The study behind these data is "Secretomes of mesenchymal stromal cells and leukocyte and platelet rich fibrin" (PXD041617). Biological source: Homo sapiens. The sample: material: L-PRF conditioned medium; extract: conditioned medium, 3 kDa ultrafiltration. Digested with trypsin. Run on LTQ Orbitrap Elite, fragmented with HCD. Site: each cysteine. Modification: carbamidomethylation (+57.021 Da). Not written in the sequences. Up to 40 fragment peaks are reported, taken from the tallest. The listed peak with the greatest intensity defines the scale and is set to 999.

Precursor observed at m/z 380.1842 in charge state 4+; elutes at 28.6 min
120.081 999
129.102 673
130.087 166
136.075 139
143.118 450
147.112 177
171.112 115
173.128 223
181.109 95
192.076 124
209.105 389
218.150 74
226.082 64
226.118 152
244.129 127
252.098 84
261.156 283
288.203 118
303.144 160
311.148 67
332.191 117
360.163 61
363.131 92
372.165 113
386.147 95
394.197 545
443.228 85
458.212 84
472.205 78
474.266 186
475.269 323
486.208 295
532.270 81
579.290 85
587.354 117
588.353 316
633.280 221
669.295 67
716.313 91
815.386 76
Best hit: AHYGGFT[Dehydrated]VQNEANK (prob. 0.45) or AHYGGFTVQNE[Dehydrated]ANK (prob. 0.40)
These differ only in where the modification sits.
Taxon: Homo sapiens | Observed mass: 1516.708 Da
Peak labels (top candidate):
120.081,F immonium
129.102,y1-18
130.087,y1-17
136.075,Y immonium
147.112,y1
181.109,a2
209.105,b2
244.129,y2-17
261.156,y2
332.191,y3
372.165,b3
443.228,y8^2
458.212,a5
486.208,b5
633.280,b6
716.313,b7
815.386,b8